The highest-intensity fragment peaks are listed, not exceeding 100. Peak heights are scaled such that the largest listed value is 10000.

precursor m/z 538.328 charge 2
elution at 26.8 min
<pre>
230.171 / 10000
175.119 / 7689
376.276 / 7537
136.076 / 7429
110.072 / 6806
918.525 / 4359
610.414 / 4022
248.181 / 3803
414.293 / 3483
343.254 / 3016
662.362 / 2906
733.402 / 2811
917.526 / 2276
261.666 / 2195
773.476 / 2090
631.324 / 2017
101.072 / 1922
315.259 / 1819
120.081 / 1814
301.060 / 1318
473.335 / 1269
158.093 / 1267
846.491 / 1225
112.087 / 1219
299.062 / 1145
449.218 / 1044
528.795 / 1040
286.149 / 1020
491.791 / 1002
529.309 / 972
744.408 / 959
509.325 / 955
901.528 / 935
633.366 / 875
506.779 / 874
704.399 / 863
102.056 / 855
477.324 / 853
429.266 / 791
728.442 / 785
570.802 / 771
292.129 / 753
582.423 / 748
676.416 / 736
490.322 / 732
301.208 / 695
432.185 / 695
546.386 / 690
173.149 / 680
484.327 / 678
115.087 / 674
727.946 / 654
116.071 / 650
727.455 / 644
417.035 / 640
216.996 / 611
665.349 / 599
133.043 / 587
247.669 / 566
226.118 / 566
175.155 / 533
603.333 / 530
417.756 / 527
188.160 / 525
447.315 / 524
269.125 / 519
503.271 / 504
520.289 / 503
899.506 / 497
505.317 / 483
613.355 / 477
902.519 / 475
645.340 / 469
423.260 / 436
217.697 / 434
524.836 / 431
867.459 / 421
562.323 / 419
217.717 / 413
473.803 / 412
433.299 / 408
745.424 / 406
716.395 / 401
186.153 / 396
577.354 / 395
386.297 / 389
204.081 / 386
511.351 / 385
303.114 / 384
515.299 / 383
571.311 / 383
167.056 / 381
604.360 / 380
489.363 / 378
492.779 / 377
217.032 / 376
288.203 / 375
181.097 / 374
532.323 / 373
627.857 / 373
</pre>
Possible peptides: {"[TMT6plex]-LAPVYQR": "95%"}
Mods: a TMT 6/10/11-plex tag on the N-terminus
Chemical formula: C47[13C]4H83N12[15N]O12
Matched intensity: 41%
Backbone bonds with an ion: 5 of 6
Neutral mass: 1074.641 Da
Explained peaks:
230.17	intact tag
175.12	y1
136.08	imm Y
610.41	b4
414.29	b2
343.25	b1
662.36	y5
733.40	y6
773.48	b5
101.07	imm Q
315.26	a1
158.09	y1-17
112.09	imm R-17
449.22	y3-17
286.15	y2-17
901.53	b6
645.34	y5-17
386.30	a2

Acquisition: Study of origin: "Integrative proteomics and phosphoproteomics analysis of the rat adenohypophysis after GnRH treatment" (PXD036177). This sample is of Rattus norvegicus origin. Digestion: trypsin. Fragmentation by HCD; spectra measured on Q Exactive HF.